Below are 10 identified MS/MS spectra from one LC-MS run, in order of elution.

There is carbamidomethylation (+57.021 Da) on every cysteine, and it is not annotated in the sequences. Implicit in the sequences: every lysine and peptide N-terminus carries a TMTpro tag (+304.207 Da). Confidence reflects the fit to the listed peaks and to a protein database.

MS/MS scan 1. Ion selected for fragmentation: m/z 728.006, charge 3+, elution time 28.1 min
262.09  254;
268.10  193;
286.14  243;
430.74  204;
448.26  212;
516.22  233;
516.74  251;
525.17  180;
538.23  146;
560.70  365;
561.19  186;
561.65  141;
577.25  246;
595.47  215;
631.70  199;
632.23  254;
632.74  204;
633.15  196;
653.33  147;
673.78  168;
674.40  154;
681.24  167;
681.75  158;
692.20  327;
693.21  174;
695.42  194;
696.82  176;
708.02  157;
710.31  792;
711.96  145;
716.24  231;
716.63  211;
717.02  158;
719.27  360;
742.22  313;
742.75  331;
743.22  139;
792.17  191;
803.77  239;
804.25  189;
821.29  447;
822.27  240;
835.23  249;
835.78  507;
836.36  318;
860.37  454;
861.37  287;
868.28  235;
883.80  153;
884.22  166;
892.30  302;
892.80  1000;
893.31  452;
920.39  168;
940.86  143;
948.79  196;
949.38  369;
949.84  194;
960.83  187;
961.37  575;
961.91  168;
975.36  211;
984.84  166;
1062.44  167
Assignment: LEDNDSAASDPDAETTAR (confidence 90%)
Molecular formula: C81[13C]7H141N23[15N]2O39 | Species: Homo sapiens
Matched peaks:
* 448.26 = y4
* 577.25 = y5
* 860.37 = y8
* 975.36 = y9
* 1062.44 = y10
* 710.31 = b11^2+
* 595.47 = b9-H2O^2+
* 861.37 = y8 isotope

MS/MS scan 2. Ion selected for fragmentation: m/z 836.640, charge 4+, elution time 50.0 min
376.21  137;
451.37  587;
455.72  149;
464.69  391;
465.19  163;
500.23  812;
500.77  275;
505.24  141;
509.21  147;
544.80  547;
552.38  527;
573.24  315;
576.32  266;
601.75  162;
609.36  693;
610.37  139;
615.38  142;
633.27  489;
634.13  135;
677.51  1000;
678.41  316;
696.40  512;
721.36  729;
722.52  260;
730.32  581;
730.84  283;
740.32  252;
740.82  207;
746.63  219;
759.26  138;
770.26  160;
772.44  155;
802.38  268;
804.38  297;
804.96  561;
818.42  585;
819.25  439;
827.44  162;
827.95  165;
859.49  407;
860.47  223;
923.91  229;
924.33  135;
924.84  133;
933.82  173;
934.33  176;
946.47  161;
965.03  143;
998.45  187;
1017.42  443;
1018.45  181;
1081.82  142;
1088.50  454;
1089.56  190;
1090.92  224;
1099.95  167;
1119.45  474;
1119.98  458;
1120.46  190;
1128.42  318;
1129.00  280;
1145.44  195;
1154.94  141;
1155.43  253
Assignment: AEAGPESAAGGQEEEEGEDEEELSGTK (confidence 99%)
Molecular formula: C124[13C]14H217N31[15N]4O60 | Species: Homo sapiens
Matched peaks:
* 451.37 = y1
* 552.38 = y2
* 609.36 = y3
* 696.40 = y4
* 1099.95 = y17^2+
* 1128.42 = y18^2+
* 376.21 = b1
* 505.24 = b2
* 576.32 = b3
* 633.27 = b4
* 946.47 = b7
* 1088.50 = b9
* 1145.44 = b10
* 923.91 = b16^2+
* 615.38 = b4-H2O
* 730.32 = b5 or b13^2+
* 859.49 = b6 or b15^2+
* 1017.42 = b8 or b18^2+
* 610.37 = y3 isotope
* 634.13 = b4 isotope
* 1089.56 = b9 isotope

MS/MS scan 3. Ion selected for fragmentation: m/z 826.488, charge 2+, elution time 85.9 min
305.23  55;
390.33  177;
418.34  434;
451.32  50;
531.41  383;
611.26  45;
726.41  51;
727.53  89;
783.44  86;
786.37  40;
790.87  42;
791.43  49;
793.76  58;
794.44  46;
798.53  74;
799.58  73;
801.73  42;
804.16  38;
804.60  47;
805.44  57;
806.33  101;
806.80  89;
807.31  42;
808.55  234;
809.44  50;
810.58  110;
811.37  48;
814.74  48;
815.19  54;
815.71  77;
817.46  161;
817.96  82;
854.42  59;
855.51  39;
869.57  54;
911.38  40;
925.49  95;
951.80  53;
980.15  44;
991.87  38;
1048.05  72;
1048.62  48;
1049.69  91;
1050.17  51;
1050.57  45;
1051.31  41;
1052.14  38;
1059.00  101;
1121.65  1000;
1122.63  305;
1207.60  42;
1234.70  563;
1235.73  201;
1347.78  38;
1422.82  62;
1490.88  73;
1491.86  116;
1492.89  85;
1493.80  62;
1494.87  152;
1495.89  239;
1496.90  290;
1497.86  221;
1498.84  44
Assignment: ILPVAASYSAVTR (confidence 90%)
Molecular formula: C69[13C]7H127N17[15N]2O21 | Species: Homo sapiens
Matched peaks:
* 783.44 = y7
* 854.42 = y8
* 925.49 = y9
* 1121.65 = y11
* 1234.70 = y12
* 418.34 = b1
* 531.41 = b2
* 727.53 = b4
* 798.53 = b5
* 869.57 = b6
* 390.33 = a1
* 817.46 = precursor-H2O^2+
* 855.51 = y8 isotope
* 1122.63 = y11 isotope
* 1235.73 = y12 isotope

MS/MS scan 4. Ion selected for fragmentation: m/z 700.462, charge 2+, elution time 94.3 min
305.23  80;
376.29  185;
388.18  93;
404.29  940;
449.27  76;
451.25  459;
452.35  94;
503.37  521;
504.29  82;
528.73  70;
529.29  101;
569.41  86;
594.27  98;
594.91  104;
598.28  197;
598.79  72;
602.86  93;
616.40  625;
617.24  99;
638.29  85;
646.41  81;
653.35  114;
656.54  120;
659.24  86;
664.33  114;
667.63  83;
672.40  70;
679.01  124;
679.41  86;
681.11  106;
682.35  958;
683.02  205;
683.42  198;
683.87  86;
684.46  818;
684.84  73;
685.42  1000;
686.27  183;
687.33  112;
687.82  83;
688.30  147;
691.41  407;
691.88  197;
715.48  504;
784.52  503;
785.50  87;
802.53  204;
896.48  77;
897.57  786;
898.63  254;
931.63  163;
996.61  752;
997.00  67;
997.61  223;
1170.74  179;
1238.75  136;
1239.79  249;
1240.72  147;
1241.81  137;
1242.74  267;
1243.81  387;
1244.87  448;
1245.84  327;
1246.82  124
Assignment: VVLVSFK (confidence 99%)
Molecular formula: C55[13C]14H116N10[15N]4O15 | Species: Homo sapiens
Matched peaks:
* 451.25 = y1
* 598.28 = y2
* 685.42 = y3
* 784.52 = y4
* 897.57 = y5
* 449.27 = y5^2+
* 996.61 = y6
* 404.29 = b1
* 503.37 = b2
* 616.40 = b3
* 715.48 = b4
* 802.53 = b5
* 931.63 = b6-H2O
* 376.29 = a1
* 691.41 = precursor-H2O^2+
* 452.35 = y1 isotope
* 504.29 = b2 isotope
* 617.24 = b3 isotope
* 686.27 = y3 isotope
* 785.50 = y4 isotope
* 898.63 = y5 isotope

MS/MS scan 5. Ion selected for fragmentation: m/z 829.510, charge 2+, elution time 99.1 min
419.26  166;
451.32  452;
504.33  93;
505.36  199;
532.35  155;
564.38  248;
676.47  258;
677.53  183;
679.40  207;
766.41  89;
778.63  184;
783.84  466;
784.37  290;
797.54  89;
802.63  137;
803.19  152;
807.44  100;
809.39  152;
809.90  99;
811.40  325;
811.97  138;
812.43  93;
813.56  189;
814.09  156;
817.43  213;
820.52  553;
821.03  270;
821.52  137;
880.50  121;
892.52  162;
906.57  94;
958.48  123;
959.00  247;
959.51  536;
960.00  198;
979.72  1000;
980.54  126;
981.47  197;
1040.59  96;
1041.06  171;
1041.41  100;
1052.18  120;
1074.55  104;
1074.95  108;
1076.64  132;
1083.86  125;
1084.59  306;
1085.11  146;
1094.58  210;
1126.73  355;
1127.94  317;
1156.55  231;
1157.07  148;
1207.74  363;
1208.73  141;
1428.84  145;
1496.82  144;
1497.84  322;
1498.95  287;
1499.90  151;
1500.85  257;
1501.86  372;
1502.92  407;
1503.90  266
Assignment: NIFSNTLLK (confidence 99%)
Molecular formula: C64[13C]14H130N14[15N]4O20 | Species: Homo sapiens
Matched peaks:
* 451.32 = y1
* 564.38 = y2
* 677.53 = y3
* 778.63 = y4
* 892.52 = y5
* 979.72 = y6
* 1126.73 = y7
* 419.26 = b1
* 532.35 = b2
* 679.40 = b3
* 766.41 = b4
* 880.50 = b5
* 981.47 = b6
* 1094.58 = b7
* 1207.74 = b8
* 1076.64 = b7-H2O
* 504.33 = a2
* 820.52 = precursor-H2O^2+
* 980.54 = y6 isotope
* 1208.73 = b8 isotope

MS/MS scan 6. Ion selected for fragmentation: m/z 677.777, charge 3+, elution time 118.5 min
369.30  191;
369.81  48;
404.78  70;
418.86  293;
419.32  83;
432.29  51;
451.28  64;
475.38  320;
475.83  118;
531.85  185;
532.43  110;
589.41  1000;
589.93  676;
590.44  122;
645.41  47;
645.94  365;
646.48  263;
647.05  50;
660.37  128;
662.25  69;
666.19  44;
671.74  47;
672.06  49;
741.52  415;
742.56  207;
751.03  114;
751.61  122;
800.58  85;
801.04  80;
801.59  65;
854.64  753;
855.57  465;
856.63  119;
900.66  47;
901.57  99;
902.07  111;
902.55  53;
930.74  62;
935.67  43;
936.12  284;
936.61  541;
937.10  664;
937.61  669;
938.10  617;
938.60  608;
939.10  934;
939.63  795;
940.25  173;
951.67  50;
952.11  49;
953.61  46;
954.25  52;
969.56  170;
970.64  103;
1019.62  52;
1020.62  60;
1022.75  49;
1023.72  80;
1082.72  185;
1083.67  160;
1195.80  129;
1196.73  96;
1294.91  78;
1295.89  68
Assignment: KVILDLPLVIGSR (confidence 99%)
Molecular formula: C82[13C]14H169N19[15N]4O23 | Species: Homo sapiens
Matched peaks:
* 432.29 = y4
* 741.52 = y7
* 854.64 = y8
* 969.56 = y9
* 1082.72 = y10
* 1195.80 = y11
* 1294.91 = y12
* 369.30 = b1^2+
* 475.38 = b3^2+
* 531.85 = b4^2+
* 589.41 = b5^2+
* 645.94 = b6^2+
* 751.03 = b8^2+
* 800.58 = b9^2+
* 951.67 = y9-H2O
* 418.86 = b2^2+ or y8-H2O^2+
* 742.56 = y7 isotope
* 855.57 = y8 isotope
* 970.64 = y9 isotope
* 1083.67 = y10 isotope
* 1196.73 = y11 isotope
* 1295.89 = y12 isotope

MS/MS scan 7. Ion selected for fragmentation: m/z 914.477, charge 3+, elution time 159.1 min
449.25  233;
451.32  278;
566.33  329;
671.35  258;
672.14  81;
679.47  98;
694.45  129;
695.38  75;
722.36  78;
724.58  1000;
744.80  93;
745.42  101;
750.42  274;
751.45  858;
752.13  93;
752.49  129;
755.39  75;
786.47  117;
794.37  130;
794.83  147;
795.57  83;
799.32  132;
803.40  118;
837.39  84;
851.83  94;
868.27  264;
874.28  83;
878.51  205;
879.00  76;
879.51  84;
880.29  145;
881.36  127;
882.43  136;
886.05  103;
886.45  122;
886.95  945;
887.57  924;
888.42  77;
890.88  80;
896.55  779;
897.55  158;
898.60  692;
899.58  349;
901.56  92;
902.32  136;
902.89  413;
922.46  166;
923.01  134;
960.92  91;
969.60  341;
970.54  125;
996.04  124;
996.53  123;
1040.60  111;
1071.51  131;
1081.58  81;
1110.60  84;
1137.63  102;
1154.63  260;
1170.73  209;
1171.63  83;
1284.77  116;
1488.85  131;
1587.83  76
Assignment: M[+15.9949]NLASSFVNGFVNAAFGQDK (confidence 99%)
Molecular formula: C110[13C]14H191N27[15N]4O36S | Species: Homo sapiens
Matched peaks:
* 451.32 = y1
* 694.45 = y3
* 751.45 = y4
* 898.60 = y5
* 969.60 = y6
* 1040.60 = y7
* 1154.63 = y8
* 786.47 = y12^2+
* 679.47 = b3
* 750.42 = b4
* 837.39 = b5
* 1071.51 = b7
* 1170.73 = b8
* 1284.77 = b9
* 671.35 = b10^2+
* 1488.85 = b11
* 744.80 = b11^2+
* 1587.83 = b12
* 794.37 = b12^2+
* 886.95 = b14^2+
* 922.46 = b15^2+
* 996.04 = b16^2+
* 722.36 = a4
* 566.33 = y2 or b2
* 695.38 = y3 isotope
* 899.58 = y5 isotope
* 970.54 = y6 isotope
* 1171.63 = b8 isotope

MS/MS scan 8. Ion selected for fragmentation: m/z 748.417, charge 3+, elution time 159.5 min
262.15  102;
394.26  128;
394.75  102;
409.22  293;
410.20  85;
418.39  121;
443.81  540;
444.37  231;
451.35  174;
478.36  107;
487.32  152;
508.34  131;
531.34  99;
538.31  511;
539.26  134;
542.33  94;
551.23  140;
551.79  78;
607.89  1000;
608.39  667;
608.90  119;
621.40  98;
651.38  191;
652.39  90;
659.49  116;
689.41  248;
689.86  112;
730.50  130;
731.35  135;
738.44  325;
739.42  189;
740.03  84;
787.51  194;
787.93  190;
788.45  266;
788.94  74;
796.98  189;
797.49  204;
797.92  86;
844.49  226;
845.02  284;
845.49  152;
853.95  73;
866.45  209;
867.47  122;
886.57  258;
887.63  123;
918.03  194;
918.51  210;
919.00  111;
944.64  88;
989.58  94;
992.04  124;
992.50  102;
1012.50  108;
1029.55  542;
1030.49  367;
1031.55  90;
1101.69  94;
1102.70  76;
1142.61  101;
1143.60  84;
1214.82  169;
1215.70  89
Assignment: LLQQVSQIYQSIEFSR (confidence 99%)
Molecular formula: C95[13C]7H164N24[15N]2O30 | Species: Homo sapiens
Matched peaks:
* 262.15 = y2
* 409.22 = y3
* 538.31 = y4
* 651.38 = y5
* 738.44 = y6
* 866.45 = y7
* 1029.55 = y8
* 1142.61 = y9
* 418.39 = b1
* 531.34 = b2
* 659.49 = b3
* 787.51 = b4
* 886.57 = b5
* 443.81 = b5^2+
* 1101.69 = b7
* 551.79 = b7^2+
* 1214.82 = b8
* 607.89 = b8^2+
* 689.41 = b9^2+
* 796.98 = b11^2+
* 853.95 = b12^2+
* 918.51 = b13^2+
* 992.04 = b14^2+
* 1012.50 = y8-NH3
* 844.49 = b12-H2O^2+
* 410.20 = y3 isotope
* 539.26 = y4 isotope
* 652.39 = y5 isotope
* 739.42 = y6 isotope
* 867.47 = y7 isotope
* 887.63 = b5 isotope
* 1030.49 = y8 isotope
* 1102.70 = b7 isotope
* 1143.60 = y9 isotope
* 1215.70 = b8 isotope

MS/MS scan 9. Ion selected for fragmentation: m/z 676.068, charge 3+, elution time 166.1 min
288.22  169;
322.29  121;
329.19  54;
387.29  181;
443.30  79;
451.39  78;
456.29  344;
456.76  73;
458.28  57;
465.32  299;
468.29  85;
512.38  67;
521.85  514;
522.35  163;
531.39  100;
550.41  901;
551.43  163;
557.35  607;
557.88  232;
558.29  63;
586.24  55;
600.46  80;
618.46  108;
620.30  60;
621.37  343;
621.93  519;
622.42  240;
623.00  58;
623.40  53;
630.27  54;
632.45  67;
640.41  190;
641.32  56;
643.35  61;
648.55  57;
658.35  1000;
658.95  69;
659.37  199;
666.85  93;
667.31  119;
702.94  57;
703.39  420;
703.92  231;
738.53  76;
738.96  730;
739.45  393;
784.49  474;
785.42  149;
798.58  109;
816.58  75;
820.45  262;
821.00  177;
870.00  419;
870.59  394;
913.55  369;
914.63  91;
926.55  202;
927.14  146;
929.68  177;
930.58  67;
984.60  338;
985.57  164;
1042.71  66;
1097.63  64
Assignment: IISPTLLAEYAYVLR (confidence 99%)
Molecular formula: C90[13C]7H157N19[15N]2O25 | Species: Homo sapiens
Matched peaks:
* 288.22 = y2
* 387.29 = y3
* 550.41 = y4
* 621.37 = y5
* 784.49 = y6
* 913.55 = y7
* 984.60 = y8
* 1097.63 = y9
* 531.39 = b2
* 618.46 = b3
* 816.58 = b5
* 929.68 = b6
* 465.32 = b6^2+
* 1042.71 = b7
* 521.85 = b7^2+
* 557.35 = b8^2+
* 621.93 = b9^2+
* 703.39 = b10^2+
* 738.96 = b11^2+
* 820.45 = b12^2+
* 870.00 = b13^2+
* 926.55 = b14^2+
* 600.46 = b3-H2O
* 798.58 = b5-H2O
* 551.43 = y4 isotope
* 785.42 = y6 isotope
* 914.63 = y7 isotope
* 930.58 = b6 isotope
* 985.57 = y8 isotope

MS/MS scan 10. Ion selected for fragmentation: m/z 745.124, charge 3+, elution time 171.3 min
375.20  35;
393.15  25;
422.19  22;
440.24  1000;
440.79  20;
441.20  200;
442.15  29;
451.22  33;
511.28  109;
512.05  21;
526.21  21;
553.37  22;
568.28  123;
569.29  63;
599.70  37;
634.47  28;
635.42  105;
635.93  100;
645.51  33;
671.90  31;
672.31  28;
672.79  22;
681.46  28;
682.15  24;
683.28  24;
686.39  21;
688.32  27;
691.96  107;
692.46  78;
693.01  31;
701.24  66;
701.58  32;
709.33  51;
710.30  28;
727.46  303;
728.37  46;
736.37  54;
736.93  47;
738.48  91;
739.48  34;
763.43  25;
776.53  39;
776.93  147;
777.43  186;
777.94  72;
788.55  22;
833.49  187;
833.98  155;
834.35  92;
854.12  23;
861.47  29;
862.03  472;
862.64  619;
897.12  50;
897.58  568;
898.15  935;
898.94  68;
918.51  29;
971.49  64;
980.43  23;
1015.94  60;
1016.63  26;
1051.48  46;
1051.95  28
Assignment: LVALSEPALALLGLGAPPAR (confidence 90%)
Molecular formula: C97[13C]7H178N24[15N]2O27 | Species: Homo sapiens
Matched peaks:
* 440.24 = y4
* 511.28 = y5
* 568.28 = y6
* 681.46 = y7
* 738.48 = y8
* 701.58 = b4
* 788.55 = b5
* 635.42 = b10^2+
* 691.96 = b11^2+
* 777.43 = b13^2+
* 833.98 = b14^2+
* 862.03 = b15^2+
* 897.58 = b16^2+
* 422.19 = y4-H2O

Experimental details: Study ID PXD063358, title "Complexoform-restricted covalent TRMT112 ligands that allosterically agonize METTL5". Source organism: Homo sapiens. Recorded for this sample: strain: Ramos; material: cells; extract: streptavidin enrichment of probe-labelled proteins (protein-directed ABPP); method: TMT multiplex, MS3, Orbitrap; multiplexed conditions: DMSO or competitors FWG-1A, FWG-1B, FWG-2A, FWG-2B (50 µM, 3 h) followed by alkyne probes FWG-3A, FWG-3B, FWG-4A, FWG-4B (10 µM, 1 h); fraction: 01. Digestion enzyme: trypsin. Precursor fragmentation: CID. The fragment scans are low resolution (about ±0.5 m/z).